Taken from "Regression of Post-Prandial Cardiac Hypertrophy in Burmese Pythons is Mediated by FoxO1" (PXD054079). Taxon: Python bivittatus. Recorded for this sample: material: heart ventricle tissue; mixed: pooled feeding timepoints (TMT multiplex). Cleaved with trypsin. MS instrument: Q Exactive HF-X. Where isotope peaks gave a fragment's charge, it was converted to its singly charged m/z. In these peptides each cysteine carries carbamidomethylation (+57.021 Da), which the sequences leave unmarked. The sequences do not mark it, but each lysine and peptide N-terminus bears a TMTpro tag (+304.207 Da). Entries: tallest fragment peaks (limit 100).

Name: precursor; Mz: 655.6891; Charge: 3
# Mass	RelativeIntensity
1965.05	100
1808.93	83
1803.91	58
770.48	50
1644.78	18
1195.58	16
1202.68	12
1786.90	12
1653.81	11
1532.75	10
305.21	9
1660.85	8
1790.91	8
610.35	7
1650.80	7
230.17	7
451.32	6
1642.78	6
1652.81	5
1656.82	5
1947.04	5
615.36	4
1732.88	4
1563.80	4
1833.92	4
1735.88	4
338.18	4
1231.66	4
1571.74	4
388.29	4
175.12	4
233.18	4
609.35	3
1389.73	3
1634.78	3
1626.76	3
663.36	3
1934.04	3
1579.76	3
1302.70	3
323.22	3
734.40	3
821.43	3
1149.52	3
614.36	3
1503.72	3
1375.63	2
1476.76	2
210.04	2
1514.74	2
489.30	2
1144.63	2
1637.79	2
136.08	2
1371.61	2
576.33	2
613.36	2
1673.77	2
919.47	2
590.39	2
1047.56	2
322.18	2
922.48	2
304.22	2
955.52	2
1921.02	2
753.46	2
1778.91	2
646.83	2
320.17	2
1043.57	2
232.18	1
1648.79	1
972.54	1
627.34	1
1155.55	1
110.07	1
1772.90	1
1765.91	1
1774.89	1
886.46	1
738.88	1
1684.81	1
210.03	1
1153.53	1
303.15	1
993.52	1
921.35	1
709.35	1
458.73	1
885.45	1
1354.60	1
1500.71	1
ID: PSSSASTASDYRK
Posterior probability: 0.99
Close rivals: none
PTMs: only the fixed ones
Calculated monoisotopic mass: 1964.0460 Da
Bond coverage: 11 of 12
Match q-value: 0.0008
From protein: Sorbin and SH3 domain-containing protein 2 isoform X1 (SORBS2, A0A9F5MUI1)
Species: Python bivittatus
Precursor neutral mass: 1964.045 Da
Order taken from the database: S9-D10
Interpreted peaks: y_1 at 451.32; y_2++ at 304.22; y_3 at 770.48; y_5 at 972.54; y_6 at 1043.57; y_7 at 1144.63; y_8 at 1231.66; y_9 at 1302.70; y_10 at 1389.73; y_11 at 1476.76; y_11++ at 738.88; y_12 at 1563.80; b_2 at 489.30; b_3 at 576.33; b_4 at 663.36; b_5 at 734.40; b_6 at 821.43; b_7 at 922.48; b_8 at 993.52; b_10 at 1195.58; b_12 at 1514.74; y_2-NH3 at 590.39; y_3-NH3 at 753.46; y_5-NH3 at 955.52; parent at 1965.05; imm Y at 136.08; intact tag at 305.21